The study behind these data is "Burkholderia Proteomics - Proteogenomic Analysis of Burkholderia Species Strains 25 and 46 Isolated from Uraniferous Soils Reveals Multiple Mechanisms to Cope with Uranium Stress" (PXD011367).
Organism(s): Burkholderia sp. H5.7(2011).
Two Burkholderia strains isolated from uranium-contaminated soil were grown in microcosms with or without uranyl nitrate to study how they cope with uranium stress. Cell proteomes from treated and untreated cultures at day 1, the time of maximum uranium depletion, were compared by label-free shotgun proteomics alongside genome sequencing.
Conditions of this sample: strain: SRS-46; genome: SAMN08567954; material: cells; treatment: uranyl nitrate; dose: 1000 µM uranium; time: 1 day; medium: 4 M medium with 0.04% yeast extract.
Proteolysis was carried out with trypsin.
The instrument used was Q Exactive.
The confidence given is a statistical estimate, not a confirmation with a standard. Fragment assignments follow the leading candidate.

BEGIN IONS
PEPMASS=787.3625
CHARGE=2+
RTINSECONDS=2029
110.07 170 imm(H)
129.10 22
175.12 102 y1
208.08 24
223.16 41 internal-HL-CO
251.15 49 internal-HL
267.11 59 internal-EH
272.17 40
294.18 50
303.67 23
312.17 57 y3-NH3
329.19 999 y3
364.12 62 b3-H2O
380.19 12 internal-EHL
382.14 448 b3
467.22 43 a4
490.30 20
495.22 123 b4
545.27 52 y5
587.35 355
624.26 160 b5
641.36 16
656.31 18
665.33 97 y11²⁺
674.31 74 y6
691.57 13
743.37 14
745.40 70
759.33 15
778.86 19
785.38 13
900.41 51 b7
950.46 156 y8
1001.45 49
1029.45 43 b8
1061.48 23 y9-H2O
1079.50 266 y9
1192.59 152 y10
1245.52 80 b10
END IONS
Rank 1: DEHLEYLETDPGR (near certain, 99%)
Molecular formula: C67H100N18O26
Mass error: +3.1 ppm
Explained intensity: 81%
Bonds covered: 8 of 12
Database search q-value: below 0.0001